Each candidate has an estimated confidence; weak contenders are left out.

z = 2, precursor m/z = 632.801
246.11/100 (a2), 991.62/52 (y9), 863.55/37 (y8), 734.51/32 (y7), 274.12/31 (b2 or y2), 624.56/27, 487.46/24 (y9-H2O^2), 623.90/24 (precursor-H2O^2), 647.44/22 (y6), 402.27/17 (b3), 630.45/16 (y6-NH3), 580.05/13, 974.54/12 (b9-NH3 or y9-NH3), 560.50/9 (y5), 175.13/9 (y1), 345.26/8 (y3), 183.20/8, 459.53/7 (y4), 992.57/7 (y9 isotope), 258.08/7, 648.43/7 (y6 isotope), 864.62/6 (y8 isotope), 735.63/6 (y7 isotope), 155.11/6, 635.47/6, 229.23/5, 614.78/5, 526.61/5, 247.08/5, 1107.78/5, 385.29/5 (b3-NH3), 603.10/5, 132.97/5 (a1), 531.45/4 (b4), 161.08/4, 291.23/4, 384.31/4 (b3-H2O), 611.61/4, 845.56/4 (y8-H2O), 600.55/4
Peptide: C[Carbamidomethyl]IQESSTNAVR (almost certain, 99%)
Modified residues: carbamidomethylation on C1; Theoretical neutral mass: 1263.5877 Da; Bonds covered: 8 of 10; Precursor neutral mass: 1263.587 Da

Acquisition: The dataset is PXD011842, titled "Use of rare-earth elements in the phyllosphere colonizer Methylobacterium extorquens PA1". Species sampled: Methylorubrum extorquens PA1. Recorded for this sample: strain: PA1; material: bacterial cells. Enzyme: trypsin. Instrument: Orbitrap Fusion; fragmentation: HCD. Fragment masses are of low resolution, good to about 0.5 m/z.